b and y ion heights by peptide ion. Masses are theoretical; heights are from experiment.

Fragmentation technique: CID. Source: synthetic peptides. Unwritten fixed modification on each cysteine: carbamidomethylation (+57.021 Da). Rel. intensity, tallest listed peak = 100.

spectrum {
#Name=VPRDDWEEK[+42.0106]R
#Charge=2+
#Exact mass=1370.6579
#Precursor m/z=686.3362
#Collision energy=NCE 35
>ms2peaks
#1 345.224 : 47.0% y2
#2 353.230 : 5.0% b3
#3 468.257 : 18.0% b4
#4 474.267 : 19.0% y3
#5 514.228 : 1.0% b8^2+
#6 583.283 : 88.0% b5
#7 588.276 : 21.0% y8^2+
#8 599.280 : 4.0% b9^2+
#9 603.310 : 4.0% y4
#10 636.802 : 12.0% y9^2+
#11 769.363 : 5.0% b6
#12 789.389 : 100.0% y5
#13 898.405 : 27.0% b7
#14 904.416 : 23.0% y6
#15 1019.443 : 22.0% y7
#16 1027.448 : 61.0% b8
#17 1197.553 : 14.0% b9
}

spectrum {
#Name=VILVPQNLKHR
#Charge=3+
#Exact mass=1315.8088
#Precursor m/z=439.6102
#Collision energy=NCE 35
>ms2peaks
#1 213.160 : 7.0% b2
#2 326.244 : 2.0% b3
#3 425.312 : 2.0% b4
#4 446.759 : 6.0% y7^2+
#5 496.293 : 12.0% y8^2+
#6 553.357 : 100.0% y4
#7 609.378 : 2.0% y10^2+
}

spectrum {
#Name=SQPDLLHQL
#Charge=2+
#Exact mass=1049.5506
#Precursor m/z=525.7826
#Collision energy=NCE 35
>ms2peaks
#1 216.098 : 34.0% b2
#2 397.219 : 4.0% y3
#3 418.237 : 25.0% y7^2+
#4 460.235 : 6.0% b8^2+
#5 510.303 : 3.0% y4
#6 541.262 : 2.0% b5
#7 623.388 : 1.0% y5
#8 654.346 : 3.0% b6
#9 791.405 : 1.0% b7
#10 835.467 : 100.0% y7
#11 919.463 : 2.0% b8
}

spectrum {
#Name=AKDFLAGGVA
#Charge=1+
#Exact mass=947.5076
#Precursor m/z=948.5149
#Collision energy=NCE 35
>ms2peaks
#1 315.166 : 1.0% b3
#2 462.235 : 1.0% b4
#3 487.287 : 1.0% y6
#4 575.319 : 9.0% b5
#5 634.356 : 2.0% y7
#6 646.356 : 14.0% b6
#7 703.377 : 8.0% b7
#8 760.399 : 12.0% b8
#9 859.467 : 100.0% b9
#10 877.478 : 2.0% y9
}

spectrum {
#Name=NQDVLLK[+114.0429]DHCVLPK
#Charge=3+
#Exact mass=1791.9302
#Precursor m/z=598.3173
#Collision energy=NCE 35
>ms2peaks
#1 243.109 : 8.0% b2
#2 244.166 : 5.0% y2
#3 357.250 : 2.0% y3
#4 358.136 : 4.0% b3
#5 377.207 : 3.0% y6^2+
#6 434.721 : 3.0% y7^2+
#7 456.318 : 1.0% y4
#8 457.204 : 3.0% b4
#9 463.259 : 1.0% b7^2+
#10 555.790 : 18.0% y8^2+
#11 570.288 : 12.0% b5
#12 589.302 : 13.0% b9^2+
#13 612.332 : 22.0% y9^2+
#14 616.349 : 2.0% y5
#15 669.317 : 21.0% b10^2+
#16 683.372 : 1.0% b6
#17 718.851 : 20.0% b11^2+
#18 753.408 : 2.0% y6
#19 775.922 : 100.0% y12^2+
#20 823.920 : 3.0% b13^2+
#21 839.951 : 4.0% y13^2+
#22 868.435 : 2.0% y7
}

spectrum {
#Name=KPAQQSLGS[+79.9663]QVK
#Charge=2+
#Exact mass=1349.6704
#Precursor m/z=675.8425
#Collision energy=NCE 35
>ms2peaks
#1 226.155 : 38.0% b2
#2 246.181 : 9.0% y2
#3 297.192 : 5.0% b3
#4 356.175 : 8.0% y6^2+
#5 374.240 : 9.0% y3
#6 399.691 : 6.0% y7^2+
#7 425.251 : 8.0% b4
#8 463.721 : 3.0% y8^2+
#9 489.226 : 13.0% b9^2+
#10 527.750 : 2.0% y9^2+
#11 541.238 : 6.0% y4
#12 553.309 : 25.0% b5
#13 563.269 : 91.0% y10^2+
#14 598.260 : 14.0% y5
#15 602.790 : 6.0% b11^2+
#16 611.795 : 88.0% y11^2+
#17 640.341 : 14.0% b6
#18 711.344 : 7.0% y6
#19 753.425 : 22.0% b7
#20 798.376 : 13.0% y7
#21 810.447 : 10.0% b8
#22 926.434 : 2.0% y8
#23 977.445 : 3.0% b9
#24 1054.493 : 17.0% y9
#25 1105.504 : 9.0% b10
#26 1125.530 : 100.0% y10
#27 1204.572 : 19.0% b11
#28 1222.583 : 7.0% y11
}

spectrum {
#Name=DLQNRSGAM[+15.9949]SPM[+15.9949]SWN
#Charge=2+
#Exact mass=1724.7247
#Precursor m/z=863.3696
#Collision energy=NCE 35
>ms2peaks
#1 406.172 : 2.0% y3
#2 627.321 : 13.0% b5
#3 628.263 : 6.0% y11^2+
#4 660.787 : 3.0% b12^2+
#5 685.285 : 2.0% y12^2+
#6 714.353 : 16.0% b6
#7 737.292 : 94.0% y6
#8 749.314 : 12.0% y13^2+
#9 771.374 : 6.0% b7
#10 797.343 : 4.0% b14^2+
#11 805.856 : 4.0% y14^2+
#12 842.411 : 22.0% b8
#13 884.328 : 12.0% y7
#14 955.365 : 4.0% y8
#15 989.447 : 100.0% b9
#16 1012.386 : 8.0% y9
#17 1099.418 : 7.0% y10
#18 1255.519 : 4.0% y11
#19 1320.567 : 5.0% b12
#20 1369.562 : 7.0% y12
}

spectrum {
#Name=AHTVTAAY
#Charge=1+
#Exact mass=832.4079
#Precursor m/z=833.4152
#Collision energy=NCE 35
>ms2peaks
#1 310.151 : 4.0% b3
#2 409.219 : 4.0% b4
#3 425.203 : 1.0% y4
#4 510.267 : 8.0% b5
#5 524.271 : 1.0% y5
#6 581.304 : 39.0% b6
#7 625.319 : 5.0% y6
#8 652.341 : 100.0% b7
}

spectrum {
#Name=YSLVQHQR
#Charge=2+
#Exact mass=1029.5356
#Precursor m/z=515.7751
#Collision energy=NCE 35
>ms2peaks
#1 175.119 : 7.0% y1
#2 251.103 : 9.3% b2
#3 284.651 : 4.7% y4^2+
#4 303.178 : 34.9% y2
#5 334.185 : 9.3% y5^2+
#6 364.187 : 16.3% b3
#7 390.727 : 69.8% y6^2+
#8 434.243 : 48.8% y7^2+
#9 440.236 : 58.2% y3
#10 463.255 : 14.0% b4
#11 568.295 : 100.0% y4
#12 591.314 : 7.0% b5
#13 667.363 : 60.4% y5
#14 728.373 : 20.9% b6
#15 780.448 : 27.9% y6
#16 856.431 : 9.3% b7
#17 867.480 : 7.0% y7
}

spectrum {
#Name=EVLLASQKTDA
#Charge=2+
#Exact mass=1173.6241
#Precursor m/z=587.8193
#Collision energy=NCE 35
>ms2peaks
#1 205.082 : 8.0% y2
#2 229.118 : 12.0% b2
#3 281.645 : 2.0% y5^2+
#4 306.130 : 3.0% y3
#5 325.161 : 8.0% y6^2+
#6 342.202 : 16.0% b3
#7 360.680 : 3.0% y7^2+
#8 417.222 : 5.0% y8^2+
#9 434.225 : 13.0% y4
#10 435.258 : 6.0% b8^2+
#11 455.286 : 20.0% b4
#12 473.764 : 21.0% y9^2+
#13 485.782 : 14.0% b9^2+
#14 523.298 : 12.0% y10^2+
#15 526.324 : 30.0% b5
#16 543.295 : 74.0% b10^2+
#17 562.283 : 100.0% y5
#18 613.356 : 8.0% b6
#19 649.315 : 52.0% y6
#20 720.352 : 47.0% y7
#21 741.414 : 10.0% b7
#22 833.436 : 22.0% y8
#23 869.509 : 8.0% b8
#24 946.520 : 17.0% y9
#25 970.557 : 18.0% b9
#26 1045.589 : 11.0% y10
#27 1085.584 : 3.0% b10
}

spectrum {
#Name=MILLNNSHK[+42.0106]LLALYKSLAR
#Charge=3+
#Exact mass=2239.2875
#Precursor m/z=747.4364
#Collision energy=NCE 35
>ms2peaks
#1 245.132 : 7.0% b2
#2 246.156 : 2.0% y2
#3 358.216 : 9.0% b3
#4 359.240 : 5.0% y3
#5 369.219 : 1.0% y6^2+
#6 425.761 : 4.0% y7^2+
#7 446.272 : 9.0% y4
#8 461.279 : 4.0% y8^2+
#9 462.242 : 2.0% b8^2+
#10 471.300 : 2.0% b4
#11 517.821 : 3.0% y9^2+
#12 547.295 : 7.0% b9^2+
#13 574.367 : 14.0% y5
#14 585.343 : 5.0% b5
#15 603.837 : 7.0% b10^2+
#16 659.416 : 6.0% y11^2+
#17 660.379 : 17.0% b11^2+
#18 695.897 : 12.0% b12^2+
#19 699.386 : 5.0% b6
#20 727.946 : 7.0% y12^2+
#21 737.430 : 19.0% y6
#22 752.439 : 1.0% b13^2+
#23 771.462 : 11.0% y13^2+
#24 786.418 : 2.0% b7
#25 828.483 : 19.0% y14^2+
#26 833.971 : 2.0% b14^2+
#27 850.515 : 11.0% y7
#28 885.505 : 64.0% y15^2+
#29 898.019 : 1.0% b15^2+
#30 921.552 : 11.0% y8
#31 923.477 : 4.0% b8
#32 942.047 : 56.0% y16^2+
#33 998.589 : 100.0% y17^2+
#34 1033.595 : 8.0% b18^2+
#35 1034.636 : 8.0% y9
#36 1055.131 : 5.0% y18^2+
#37 1093.582 : 3.0% b9
#38 1147.720 : 3.0% y10
#39 1206.666 : 2.0% b10
#40 1319.750 : 3.0% b11
#41 1390.787 : 2.0% b12
#42 1503.872 : 2.0% b13
}